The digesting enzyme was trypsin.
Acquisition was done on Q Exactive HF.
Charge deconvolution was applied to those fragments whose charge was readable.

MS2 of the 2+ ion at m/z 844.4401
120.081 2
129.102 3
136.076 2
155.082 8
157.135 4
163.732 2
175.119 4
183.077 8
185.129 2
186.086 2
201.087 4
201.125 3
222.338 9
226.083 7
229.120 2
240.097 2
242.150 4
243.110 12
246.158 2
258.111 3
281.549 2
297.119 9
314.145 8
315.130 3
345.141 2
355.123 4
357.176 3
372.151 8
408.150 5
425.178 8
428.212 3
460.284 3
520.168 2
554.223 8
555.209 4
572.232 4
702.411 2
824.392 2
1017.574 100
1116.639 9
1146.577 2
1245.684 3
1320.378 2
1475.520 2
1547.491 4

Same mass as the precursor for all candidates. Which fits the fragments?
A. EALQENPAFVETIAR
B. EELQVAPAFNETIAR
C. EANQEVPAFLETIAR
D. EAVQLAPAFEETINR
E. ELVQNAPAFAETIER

Option C: EANQEVPAFLETIAR. Matches (b and y ions) = 4 for A, 3 for B, 10 for C, 3 for D and 1 for E.

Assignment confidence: firm
Assigned peaks: 120.081 -> immonium F | 157.135 -> IA-CO internal | 175.119 -> y1 | 183.077 -> b2-H2O | 185.129 -> IA internal | 186.086 -> AN internal | 201.087 -> b2 | 201.125 -> EV-CO internal | 229.120 -> EV internal | 240.097 -> QE-H2O internal | 243.110 -> NQ internal | 246.158 -> y2 | 258.111 -> QE internal | 297.119 -> b3-H2O | 314.145 -> ANQ internal | 315.130 -> b3 | 357.176 -> QEV internal | 372.151 -> NQE internal | 425.178 -> b4-H2O | 460.284 -> y4 | 554.223 -> b5-H2O | 555.209 -> b5-NH3 | 572.232 -> b5 | 702.411 -> y6 | 1017.574 -> y9 | 1116.639 -> y10 | 1245.684 -> y11